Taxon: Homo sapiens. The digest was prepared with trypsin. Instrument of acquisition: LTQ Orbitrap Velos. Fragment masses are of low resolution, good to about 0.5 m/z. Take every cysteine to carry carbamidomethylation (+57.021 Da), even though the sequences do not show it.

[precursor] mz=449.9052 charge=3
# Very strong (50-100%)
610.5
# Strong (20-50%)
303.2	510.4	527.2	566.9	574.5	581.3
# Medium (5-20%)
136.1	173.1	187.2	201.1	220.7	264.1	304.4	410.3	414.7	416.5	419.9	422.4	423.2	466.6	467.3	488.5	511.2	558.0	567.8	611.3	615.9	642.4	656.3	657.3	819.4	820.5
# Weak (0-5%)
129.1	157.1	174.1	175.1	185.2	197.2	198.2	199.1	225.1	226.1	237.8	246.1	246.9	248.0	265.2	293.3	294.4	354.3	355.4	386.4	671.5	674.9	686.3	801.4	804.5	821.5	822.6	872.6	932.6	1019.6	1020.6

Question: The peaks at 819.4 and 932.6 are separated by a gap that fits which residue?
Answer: A residue mass of 113.1, that of leucine or isoleucine (L/I), matches the observed gap of 113.2.

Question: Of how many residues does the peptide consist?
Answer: 12 residues long.

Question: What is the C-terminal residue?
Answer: R = arginine.

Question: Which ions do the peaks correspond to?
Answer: imm. Y 136.1; y1 175.1; b3-H2O 198.2; b4 303.2; y6²⁺ 410.3; y7²⁺ 466.6; y3 467.3; y9-H2O²⁺ 558.0; y9²⁺ 566.9; y6 819.4; y6 13C 820.5; y7 932.6

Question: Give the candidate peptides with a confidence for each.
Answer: GTGSLLKSHYER
Conf.: 0.99

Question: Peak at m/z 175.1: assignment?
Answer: m/z 175.1 = y1; the last residue (R), charge 1+.

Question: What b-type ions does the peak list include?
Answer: b4.